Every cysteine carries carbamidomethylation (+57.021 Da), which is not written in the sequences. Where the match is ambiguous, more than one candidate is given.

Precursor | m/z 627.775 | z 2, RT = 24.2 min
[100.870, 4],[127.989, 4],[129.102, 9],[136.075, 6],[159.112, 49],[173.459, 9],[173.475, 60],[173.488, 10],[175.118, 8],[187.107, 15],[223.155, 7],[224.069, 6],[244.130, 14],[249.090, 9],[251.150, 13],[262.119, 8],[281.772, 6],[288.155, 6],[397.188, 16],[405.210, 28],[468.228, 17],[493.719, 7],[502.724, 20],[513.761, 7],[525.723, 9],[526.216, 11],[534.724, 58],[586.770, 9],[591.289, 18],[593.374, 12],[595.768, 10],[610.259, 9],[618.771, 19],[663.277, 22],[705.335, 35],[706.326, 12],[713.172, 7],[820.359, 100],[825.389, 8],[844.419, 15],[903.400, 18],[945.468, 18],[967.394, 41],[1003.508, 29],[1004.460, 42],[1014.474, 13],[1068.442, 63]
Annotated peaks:
  175.118 y1
  405.210 y3
  591.289 y4
  705.335 y5
  820.359 y6
  967.394 y7
  1068.442 y8
  534.724 y8++
  187.107 b2
  288.155 b3
  903.400 y7-CH4SO
  502.724 y8-CH4SO++
  525.723 y8-H2O++
  526.216 y8-NH3++
  159.112 a2
  618.771 precursor-H2O++
  249.090 internal TM[Oxidation]
ID: SVTM[Oxidation]DNWTER
Probability: 99%
Mods: oxidation on M4; Chemical formula: C51H79N15O20S; Monoisotopic mass: 1253.5347 Da; Cleavages seen: 7 of 9; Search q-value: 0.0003; Source protein: GTPase activating protein (SJAG_03268, B6K3S7); Protein positions: 58-67; Protein's organism: Schizosaccharomyces japonicus; Precursor neutral mass: 1253.535 Da; Residues the ladder does not order: S1-V2, T8-E9

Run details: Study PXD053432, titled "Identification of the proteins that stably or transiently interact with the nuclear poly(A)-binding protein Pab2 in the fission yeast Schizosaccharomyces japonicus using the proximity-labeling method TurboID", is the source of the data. Species sampled: Schizosaccharomyces japonicus. The protease here was trypsin. Note that the data were acquired on Orbitrap Fusion with HCD fragmentation.